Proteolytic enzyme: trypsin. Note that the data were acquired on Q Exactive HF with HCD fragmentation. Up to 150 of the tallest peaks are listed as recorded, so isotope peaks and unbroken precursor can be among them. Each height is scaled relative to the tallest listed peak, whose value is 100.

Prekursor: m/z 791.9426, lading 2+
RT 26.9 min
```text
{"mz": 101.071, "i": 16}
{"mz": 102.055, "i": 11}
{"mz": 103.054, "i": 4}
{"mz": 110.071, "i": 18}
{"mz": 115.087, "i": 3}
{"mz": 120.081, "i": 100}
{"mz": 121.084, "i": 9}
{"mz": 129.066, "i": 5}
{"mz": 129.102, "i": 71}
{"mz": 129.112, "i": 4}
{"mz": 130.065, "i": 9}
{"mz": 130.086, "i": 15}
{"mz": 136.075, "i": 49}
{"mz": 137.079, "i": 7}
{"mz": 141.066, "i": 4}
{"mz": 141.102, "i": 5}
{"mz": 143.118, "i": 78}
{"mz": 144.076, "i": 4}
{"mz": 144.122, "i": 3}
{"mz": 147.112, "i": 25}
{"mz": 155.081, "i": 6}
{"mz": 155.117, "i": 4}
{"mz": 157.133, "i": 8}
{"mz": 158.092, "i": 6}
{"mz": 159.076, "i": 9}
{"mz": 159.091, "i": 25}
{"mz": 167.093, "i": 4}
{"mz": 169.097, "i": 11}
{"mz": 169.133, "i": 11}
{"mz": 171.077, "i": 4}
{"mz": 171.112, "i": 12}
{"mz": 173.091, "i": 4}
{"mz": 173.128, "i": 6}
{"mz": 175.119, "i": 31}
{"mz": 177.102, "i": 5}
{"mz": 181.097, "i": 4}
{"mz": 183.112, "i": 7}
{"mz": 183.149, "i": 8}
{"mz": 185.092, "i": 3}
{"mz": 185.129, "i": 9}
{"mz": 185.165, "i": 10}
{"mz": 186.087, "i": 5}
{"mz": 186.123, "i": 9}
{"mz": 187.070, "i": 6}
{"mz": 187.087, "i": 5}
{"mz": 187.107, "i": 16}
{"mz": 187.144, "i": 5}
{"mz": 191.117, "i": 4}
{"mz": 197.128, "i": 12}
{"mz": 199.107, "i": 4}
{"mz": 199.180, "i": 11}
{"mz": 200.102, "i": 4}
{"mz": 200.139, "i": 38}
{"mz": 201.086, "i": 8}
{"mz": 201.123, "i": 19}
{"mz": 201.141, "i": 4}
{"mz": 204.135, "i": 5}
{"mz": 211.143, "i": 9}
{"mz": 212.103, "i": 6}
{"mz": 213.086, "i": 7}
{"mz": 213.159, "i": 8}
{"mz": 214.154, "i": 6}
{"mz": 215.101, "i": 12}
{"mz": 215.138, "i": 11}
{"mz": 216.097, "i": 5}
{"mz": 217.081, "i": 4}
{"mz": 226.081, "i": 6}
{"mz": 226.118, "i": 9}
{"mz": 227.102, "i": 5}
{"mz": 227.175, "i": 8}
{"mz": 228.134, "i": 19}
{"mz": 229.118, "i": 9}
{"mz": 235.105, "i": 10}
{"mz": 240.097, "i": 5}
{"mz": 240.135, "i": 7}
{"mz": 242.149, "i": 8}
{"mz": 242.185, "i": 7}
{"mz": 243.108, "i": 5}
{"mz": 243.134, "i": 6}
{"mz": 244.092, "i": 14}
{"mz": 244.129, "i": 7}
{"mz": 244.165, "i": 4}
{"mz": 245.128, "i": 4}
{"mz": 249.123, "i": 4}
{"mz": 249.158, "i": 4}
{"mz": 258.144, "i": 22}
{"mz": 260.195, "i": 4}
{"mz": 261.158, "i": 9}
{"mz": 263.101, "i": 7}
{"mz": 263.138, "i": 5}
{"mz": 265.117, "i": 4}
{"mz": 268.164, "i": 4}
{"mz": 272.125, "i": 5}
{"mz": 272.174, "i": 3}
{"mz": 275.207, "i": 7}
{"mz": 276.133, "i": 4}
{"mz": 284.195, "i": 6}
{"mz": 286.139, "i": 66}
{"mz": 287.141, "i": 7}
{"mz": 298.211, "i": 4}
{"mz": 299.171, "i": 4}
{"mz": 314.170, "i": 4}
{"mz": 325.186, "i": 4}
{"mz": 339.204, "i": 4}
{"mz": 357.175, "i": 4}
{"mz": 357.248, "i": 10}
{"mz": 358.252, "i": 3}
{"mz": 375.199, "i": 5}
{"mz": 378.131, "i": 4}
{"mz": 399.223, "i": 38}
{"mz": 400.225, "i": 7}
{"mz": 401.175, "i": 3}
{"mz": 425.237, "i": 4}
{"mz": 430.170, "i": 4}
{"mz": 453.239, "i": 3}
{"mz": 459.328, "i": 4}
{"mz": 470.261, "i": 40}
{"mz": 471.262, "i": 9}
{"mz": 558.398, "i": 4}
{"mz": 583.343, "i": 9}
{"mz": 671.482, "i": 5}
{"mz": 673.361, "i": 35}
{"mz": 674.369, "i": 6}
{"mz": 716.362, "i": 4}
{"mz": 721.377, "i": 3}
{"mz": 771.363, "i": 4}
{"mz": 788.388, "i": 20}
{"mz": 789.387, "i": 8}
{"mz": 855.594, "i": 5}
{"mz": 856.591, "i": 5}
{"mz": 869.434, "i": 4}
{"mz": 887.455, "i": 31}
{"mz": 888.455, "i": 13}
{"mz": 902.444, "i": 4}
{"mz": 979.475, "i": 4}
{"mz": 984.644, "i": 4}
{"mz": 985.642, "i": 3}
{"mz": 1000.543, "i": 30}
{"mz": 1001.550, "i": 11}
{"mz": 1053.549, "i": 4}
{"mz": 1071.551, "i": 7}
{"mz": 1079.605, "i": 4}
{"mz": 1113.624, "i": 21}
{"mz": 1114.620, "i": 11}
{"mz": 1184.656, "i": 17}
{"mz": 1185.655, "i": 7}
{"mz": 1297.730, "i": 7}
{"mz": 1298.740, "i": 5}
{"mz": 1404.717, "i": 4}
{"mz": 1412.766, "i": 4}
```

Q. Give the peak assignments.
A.
101.071 → Imm-Q
102.055 → Imm-E
129.112 → Imm-R
143.118 → a1
144.122 → a1 iso1
158.092 → y1-NH3
171.112 → b1
175.119 → y1
258.144 → a2
272.125 → internal VDG
286.139 → b2
287.141 → b2 iso1
298.211 → internal LAL
299.171 → internal GLQ
375.199 → y3
399.223 → b3
400.225 → b3 iso1
470.261 → b4
471.262 → b4 iso1
583.343 → b5
673.361 → y6
674.369 → y6 iso1
771.363 → y7-NH3
788.388 → y7
789.387 → y7 iso1
887.455 → y8
888.455 → y8 iso1
1000.543 → y9
1001.550 → y9 iso1
1113.624 → y10
1114.620 → y10 iso1
1184.656 → y11
1185.655 → y11 iso1
1412.766 → y13

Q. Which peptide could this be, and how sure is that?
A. (+57.02)-LDLALLVDGLQAER
Probability: 90%
Could also be: n/a

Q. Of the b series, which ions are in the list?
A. b1, b2, b3, b4 and b5.

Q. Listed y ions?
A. y1, y3, y6, y7, y8, y9, y10, y11 and y13.